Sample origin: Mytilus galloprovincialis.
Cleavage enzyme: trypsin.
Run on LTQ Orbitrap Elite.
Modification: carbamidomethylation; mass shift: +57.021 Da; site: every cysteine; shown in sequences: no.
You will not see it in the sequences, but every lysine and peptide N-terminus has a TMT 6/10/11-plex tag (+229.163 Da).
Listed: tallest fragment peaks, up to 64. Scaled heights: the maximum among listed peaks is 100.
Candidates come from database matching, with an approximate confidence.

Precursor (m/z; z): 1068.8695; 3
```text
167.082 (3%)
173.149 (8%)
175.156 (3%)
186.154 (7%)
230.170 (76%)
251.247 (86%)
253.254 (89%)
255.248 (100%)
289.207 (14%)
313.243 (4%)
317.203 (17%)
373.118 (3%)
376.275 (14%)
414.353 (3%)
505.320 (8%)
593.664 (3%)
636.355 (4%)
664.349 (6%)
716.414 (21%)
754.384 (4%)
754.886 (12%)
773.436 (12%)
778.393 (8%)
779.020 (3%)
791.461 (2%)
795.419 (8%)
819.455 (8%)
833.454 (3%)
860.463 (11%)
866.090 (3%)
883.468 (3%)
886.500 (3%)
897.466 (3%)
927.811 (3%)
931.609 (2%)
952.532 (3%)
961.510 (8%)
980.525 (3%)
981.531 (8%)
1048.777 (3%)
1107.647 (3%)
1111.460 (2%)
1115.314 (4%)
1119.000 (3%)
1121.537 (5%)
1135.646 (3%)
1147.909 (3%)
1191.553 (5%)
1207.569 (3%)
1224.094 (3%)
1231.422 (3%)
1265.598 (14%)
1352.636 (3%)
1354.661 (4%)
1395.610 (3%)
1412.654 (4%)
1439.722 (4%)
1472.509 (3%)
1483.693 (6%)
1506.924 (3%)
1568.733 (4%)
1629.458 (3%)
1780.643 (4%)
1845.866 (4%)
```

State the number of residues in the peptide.
Peptide length = 22 residues.

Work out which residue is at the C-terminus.
The residue is lysine (K).

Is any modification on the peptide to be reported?
No modifications to list.

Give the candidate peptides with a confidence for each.
SPSYNKPCDMNALFSCTGPNEK
Estimated confidence: highly likely, 90%

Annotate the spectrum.
230.170 tag ion
289.207 a(1)
317.203 b(1)
376.275 y(1)
505.320 y(2)
636.355 a(4)
664.349 b(4)
716.414 y(4)
754.384 b(9)++
773.436 y(5)
778.393 b(5)
1121.537 y(8)
1135.646 b(6)
1207.569 b(17)-H2O++
1352.636 y(19)++

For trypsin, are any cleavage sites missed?
Missed cleavages: none.